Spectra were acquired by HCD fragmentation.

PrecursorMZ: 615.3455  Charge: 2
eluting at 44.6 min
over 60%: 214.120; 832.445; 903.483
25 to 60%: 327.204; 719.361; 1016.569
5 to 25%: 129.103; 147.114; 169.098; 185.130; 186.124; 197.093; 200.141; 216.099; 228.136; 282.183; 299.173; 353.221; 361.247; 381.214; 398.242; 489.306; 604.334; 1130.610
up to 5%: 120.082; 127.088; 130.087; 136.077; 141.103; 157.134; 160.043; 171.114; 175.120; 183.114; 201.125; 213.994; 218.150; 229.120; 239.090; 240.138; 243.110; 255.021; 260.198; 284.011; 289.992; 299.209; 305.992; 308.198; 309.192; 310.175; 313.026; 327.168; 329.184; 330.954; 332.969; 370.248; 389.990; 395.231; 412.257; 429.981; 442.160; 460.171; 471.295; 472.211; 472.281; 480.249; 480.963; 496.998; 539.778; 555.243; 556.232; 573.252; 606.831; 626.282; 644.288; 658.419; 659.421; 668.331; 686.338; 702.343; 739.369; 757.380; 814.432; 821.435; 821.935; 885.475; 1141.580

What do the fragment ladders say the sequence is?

Precursor m/z 615.3455 at 2+ works out to 1228.676 Da neutral mass.

Reading from the C-terminal end, the y series starts at water plus a proton (19.018):
y1 147.114: +128.096 = K
y2 260.198: +113.084 = L/I
y3 361.247: +101.049 = T
y4 489.306: +128.059 = Q
y5 604.334: +115.028 = D
y6 719.361: +115.027 = D
y7 832.445: +113.084 = L/I
y8 903.483: +71.038 = A
y9 1016.569: +113.086 = L/I
y10 1130.610: +114.041 = N
From the last y ion to the intact peptide (MH+): 99.07 = V

Series: b; read from: N-terminus; start: a proton (1.007):
b2 214.120: +213.113 = a gap that fits G + R, or N + V (order open)
b3 327.204: +113.084 = L/I
b4 398.242: +71.038 = A

The matched peptide is VNLALDDQTLK, calculated mass 1228.666 Da. Telling L from I takes more than these masses.

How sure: confident
Ion assignments: 214.120: b2, 832.445: y7, 903.483: y8, 1016.569: y9, 719.361: y6, 327.204: b3, 604.334: y5, 197.093: b2-NH3, 200.141: internal NL-CO, 299.173: internal NLA, 228.136: internal NL, 361.247: y3, 1130.610: y10, 489.306: y4, 398.242: b4, 381.214: b4-NH3, 186.124: a2, 147.114: y1, 185.130: internal LA, 129.103: y1-H2O, 157.134: internal LA-CO, 260.198: y2, 472.281: y4-NH3, 130.087: y1-NH3, 460.171: internal DDQT, 885.475: y8-H2O, 412.257: internal NLAL, 309.192: b3-H2O, 370.248: a4, 310.175: b3-NH3, 606.831: precursor-NH3^2, 814.432: y7-H2O, 471.295: y4-H2O, 299.209: a3, 229.120: internal LD, 201.125: internal LD-CO